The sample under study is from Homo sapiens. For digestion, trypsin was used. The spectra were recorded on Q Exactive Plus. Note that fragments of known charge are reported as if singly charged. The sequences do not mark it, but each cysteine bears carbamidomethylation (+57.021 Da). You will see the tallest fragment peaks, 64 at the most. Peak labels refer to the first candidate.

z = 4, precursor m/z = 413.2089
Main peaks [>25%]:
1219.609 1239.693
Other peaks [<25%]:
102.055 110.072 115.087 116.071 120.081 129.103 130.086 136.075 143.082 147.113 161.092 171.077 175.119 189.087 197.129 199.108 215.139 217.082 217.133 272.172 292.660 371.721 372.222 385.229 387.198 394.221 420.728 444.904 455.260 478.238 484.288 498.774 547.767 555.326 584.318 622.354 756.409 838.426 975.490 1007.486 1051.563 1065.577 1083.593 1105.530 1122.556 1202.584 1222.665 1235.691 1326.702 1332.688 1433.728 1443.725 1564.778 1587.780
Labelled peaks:
y_1 +R	175.119
y_2 +P	272.172
y_5 +GRH	622.354
y_7 +SE	838.426
y_8 +H	975.490
y_9 +F	1122.556
y_10 +P	1219.609
y_11 +I	1332.688
y_11(3+)	444.904
b_2 +TS	189.087
y_9-NH3	1105.530
y_10-NH3	1202.584
y_12-H2O	1443.725
b_2-H2O	171.077
a_2	161.092
internal SE	217.082
Imm-E	102.055
Imm-H	110.072
Imm-F	120.081
Best candidate: TSEIPFHSEGRHPR (very high, 99%)
Formula: C71H108N24O22 | Intensity explained: 42% | Cleavages seen: 9 of 13 | Source protein: Protein C1orf43 (C1orf43, Q9BWL3) | Residues: 112-125 | Protein's organism: Homo sapiens | Measured neutral mass: 1648.806 Da | Residues whose order the peaks leave open: T1-S2, S8-E9, G10-H12